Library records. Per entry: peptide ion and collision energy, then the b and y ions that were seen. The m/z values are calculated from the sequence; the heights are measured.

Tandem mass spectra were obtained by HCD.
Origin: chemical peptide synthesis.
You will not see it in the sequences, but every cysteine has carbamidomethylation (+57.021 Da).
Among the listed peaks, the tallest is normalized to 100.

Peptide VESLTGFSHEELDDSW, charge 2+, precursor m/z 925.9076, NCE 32
205.097 90 y1
229.118 100 b2
292.129 81 y2
316.150 62 b3
407.156 5 y3
429.234 2 b4
522.183 3 y4
559.225 2 y9++
587.304 2 b6
608.778 2 b11++
635.267 3 y5
665.320 1 b12++
734.372 2 b7
764.310 1 y6
821.404 2 b8
893.352 2 y7
958.463 8 b9
1030.411 34 y8
1087.505 21 b10
1117.443 30 y9
1216.548 47 b11
1264.512 5 y10
1321.533 25 y11
1329.632 18 b12
1422.581 29 y12
1444.659 22 b13
1535.665 4 y13
1559.686 28 b14
1622.697 16 y14
1646.718 13 b15

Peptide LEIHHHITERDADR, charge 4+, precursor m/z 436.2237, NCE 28
175.119 15 y1
243.134 19 b2
361.183 7 y3
371.520 19 y9+++
384.201 4 b6++
417.206 25 y10+++
431.704 25 y7++
462.892 71 y11+++
488.246 23 y8++
500.587 100 y12+++
523.259 6 b13+++
543.601 86 y13+++
556.776 42 y9++
625.305 70 y10++
693.835 9 y11++

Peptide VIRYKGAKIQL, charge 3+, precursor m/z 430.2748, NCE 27
132.102 40 y1
213.160 12 b2
260.160 12 y2
315.203 2 y6++
330.713 22 b5++
359.224 11 b6++
369.261 15 b3
373.245 3 y3
394.742 7 b7++
458.790 25 b8++
501.340 23 y4
515.332 37 b9++
532.324 11 b4
538.832 59 y9++
572.377 10 y5
579.361 62 b10++
595.374 100 y10++
629.398 44 y6
660.419 21 b5
788.478 5 b7
916.573 3 b8

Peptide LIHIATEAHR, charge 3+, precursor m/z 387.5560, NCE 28
156.593 11 y2++
175.119 40 y1
192.111 21 y3++
227.175 11 b2
307.156 9 y5++
364.234 24 b3
383.215 81 y3
467.746 100 y8++
512.258 23 y4
524.288 17 y9++
548.355 10 b5
613.305 24 y5
684.342 61 y6
797.426 19 y7

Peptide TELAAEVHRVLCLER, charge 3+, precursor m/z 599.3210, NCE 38
175.119 41 y1
231.098 77 b2
304.162 3 y2
344.182 11 b3
415.219 1 b4
417.246 2 y3
426.217 1 b8++
473.269 6 y7++
504.267 1 b9++
541.798 16 y8++
577.276 7 y4
591.332 33 y9++
655.854 20 y10++
690.359 9 b12++
690.360 9 y5
691.372 60 y11++
714.367 1 b7
726.891 98 y12++
783.433 100 y13++
789.429 17 y6
847.954 11 y14++
945.530 2 y7